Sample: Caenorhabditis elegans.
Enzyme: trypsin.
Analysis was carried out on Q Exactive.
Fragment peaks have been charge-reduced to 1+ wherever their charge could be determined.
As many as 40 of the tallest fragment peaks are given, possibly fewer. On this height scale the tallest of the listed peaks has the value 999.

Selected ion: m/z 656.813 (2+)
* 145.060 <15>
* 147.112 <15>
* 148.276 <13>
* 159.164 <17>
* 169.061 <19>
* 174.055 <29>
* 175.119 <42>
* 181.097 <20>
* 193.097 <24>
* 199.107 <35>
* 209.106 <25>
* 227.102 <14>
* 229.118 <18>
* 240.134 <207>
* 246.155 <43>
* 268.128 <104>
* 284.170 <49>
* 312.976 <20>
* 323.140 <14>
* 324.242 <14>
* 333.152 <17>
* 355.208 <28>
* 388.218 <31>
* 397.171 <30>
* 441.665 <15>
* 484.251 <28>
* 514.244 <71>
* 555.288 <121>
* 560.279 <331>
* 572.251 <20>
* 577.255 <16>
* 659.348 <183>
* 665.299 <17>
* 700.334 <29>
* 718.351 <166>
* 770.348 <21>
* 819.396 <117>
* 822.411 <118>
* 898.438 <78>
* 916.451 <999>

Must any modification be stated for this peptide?
Yes; cyclisation to pyroglutamate on the N-terminus.

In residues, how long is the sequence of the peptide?
12 residues.

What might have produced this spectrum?
1. (-17.03)-QGVEPTYAEAHK 99%

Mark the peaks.
147.112 y1 | 169.061 b2 | 181.097 internal-PT-H2O | 199.107 internal-PT | 227.102 internal-EP | 229.118 internal-VE | 240.134 a3 | 268.128 b3 | 284.170 y2 | 355.208 y3 | 397.171 b4 | 484.251 y4 | 514.244 y9-H2O++ | 555.288 y5 | 577.255 b6-H2O | 700.334 y6-H2O | 718.351 y6 | 819.396 y7 | 898.438 y8-H2O | 916.451 y8